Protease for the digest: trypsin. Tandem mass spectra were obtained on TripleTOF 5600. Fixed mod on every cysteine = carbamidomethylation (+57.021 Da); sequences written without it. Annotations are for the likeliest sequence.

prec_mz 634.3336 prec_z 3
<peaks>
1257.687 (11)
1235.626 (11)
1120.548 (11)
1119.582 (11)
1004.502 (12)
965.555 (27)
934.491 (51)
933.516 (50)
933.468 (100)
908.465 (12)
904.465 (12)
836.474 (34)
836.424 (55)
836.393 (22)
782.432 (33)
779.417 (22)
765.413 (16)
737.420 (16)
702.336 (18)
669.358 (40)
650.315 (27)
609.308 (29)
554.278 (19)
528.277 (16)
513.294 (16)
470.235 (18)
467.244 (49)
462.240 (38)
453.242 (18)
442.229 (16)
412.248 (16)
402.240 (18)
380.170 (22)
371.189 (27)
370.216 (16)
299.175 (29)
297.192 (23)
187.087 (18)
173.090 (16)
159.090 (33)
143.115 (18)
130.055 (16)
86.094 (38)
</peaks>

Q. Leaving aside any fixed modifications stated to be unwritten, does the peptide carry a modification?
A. No, there is none to report.

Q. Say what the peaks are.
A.
462.240: y3
609.308: y4
779.417: y6
836.424: y7
933.468: y8
467.244: y8^2+
1119.582: y9
299.175: b3
412.248: b4
669.358: b6
782.432: b7
765.413: b7-17
143.115: a2
371.189: int. LQE
86.094: immonium L/I
159.090: immonium W

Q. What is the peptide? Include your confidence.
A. AVQLQELWPGGLFWTR
Confidence: 0.99

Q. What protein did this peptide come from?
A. Proteasome activator complex subunit 4 (PSME4, Q14997), residues 62 to 77.

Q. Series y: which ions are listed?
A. y3, y4, y6, y7, y8 and y9.

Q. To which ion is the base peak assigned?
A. The ion at m/z 933.468 is y8, corresponding to the last 8 residues (PGGLFWTR), charge 1+.